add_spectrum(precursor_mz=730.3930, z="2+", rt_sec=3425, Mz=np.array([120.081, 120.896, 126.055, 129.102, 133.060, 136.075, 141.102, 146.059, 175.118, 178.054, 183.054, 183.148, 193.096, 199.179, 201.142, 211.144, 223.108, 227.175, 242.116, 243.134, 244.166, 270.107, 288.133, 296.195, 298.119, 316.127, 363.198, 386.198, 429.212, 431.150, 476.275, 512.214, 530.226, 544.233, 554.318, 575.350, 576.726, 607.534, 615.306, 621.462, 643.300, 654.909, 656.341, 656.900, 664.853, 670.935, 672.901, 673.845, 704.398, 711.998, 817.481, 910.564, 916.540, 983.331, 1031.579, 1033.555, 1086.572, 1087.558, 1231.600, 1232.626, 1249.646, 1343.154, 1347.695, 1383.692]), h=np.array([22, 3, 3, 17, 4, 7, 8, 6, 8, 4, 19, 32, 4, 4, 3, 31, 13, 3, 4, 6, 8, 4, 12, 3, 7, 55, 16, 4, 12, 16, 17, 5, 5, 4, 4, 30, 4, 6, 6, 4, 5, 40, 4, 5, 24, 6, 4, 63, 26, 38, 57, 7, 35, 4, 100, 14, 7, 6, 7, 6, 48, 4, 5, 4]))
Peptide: IPW(diox)DVLEVISTR
Confidence: 90%
Modifications: dioxidation on W3; Theoretical neutral mass: 1458.7718 Da; Precursor error: -0.3 ppm; Intensity explained: 63%; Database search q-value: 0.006; Species: Bacillus subtilis; Order taken from the database: S10-T11
Fragment annotation: {"175.12": "y1", "363.20": "y3", "476.28": "y4", "575.35": "y5", "704.40": "y6", "817.48": "y7", "916.54": "y8", "1031.58": "y9", "1249.65": "y10", "673.85": "y11++", "211.14": "b2", "429.21": "b3", "544.23": "b4", "643.30": "b5", "1232.63": "y10-NH3", "664.85": "y11-H2O++", "183.15": "a2", "243.13": "int. LE", "288.13": "int. PW(diox)-CO", "316.13": "int. PW(diox)", "530.23": "int. PW(diox)DV"}

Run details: The origin of the sample is Bacillus subtilis. Experimental condition: strain: NCIB3610. Digestion enzyme: trypsin. Spectra from Q Exactive.